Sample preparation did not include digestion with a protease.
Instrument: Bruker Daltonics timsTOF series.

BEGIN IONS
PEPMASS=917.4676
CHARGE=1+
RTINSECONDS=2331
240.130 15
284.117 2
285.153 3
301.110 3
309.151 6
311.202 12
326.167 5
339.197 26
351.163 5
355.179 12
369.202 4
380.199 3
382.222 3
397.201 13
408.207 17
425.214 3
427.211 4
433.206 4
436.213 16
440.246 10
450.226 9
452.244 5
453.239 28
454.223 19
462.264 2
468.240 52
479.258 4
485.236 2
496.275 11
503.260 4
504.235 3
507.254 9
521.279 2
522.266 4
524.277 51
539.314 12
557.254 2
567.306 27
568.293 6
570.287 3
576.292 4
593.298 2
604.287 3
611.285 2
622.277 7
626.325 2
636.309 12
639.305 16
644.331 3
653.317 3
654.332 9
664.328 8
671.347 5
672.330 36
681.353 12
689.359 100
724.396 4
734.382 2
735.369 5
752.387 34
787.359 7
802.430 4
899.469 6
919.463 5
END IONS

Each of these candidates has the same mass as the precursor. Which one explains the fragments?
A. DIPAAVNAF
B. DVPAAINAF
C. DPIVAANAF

Answer: A, DIPAAVNAF. Totals of matched b and y ions: 11 for A, 6 for B and 7 for C.

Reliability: almost certain
Fragment annotation:
- internal-PAA, 240.130
- internal-AVN, 285.153
- b3, 326.167
- internal-PAAV, 339.197
- y3, 351.163
- b4, 397.201
- y4-NH3, 433.206
- a5, 440.246
- y4, 450.226
- internal-PAAVN, 453.239
- b5, 468.240
- y5-NH3, 504.235
- y5, 521.279
- internal-PAAVNA, 524.277
- a6, 539.314
- b6, 567.306
- b7-NH3, 664.328
- y7-NH3, 672.330
- b7, 681.353
- y7, 689.359
- a8, 724.396
- b8-H2O, 734.382
- b8-NH3, 735.369
- b8, 752.387
- y8, 802.430
- precursor-H2O, 899.469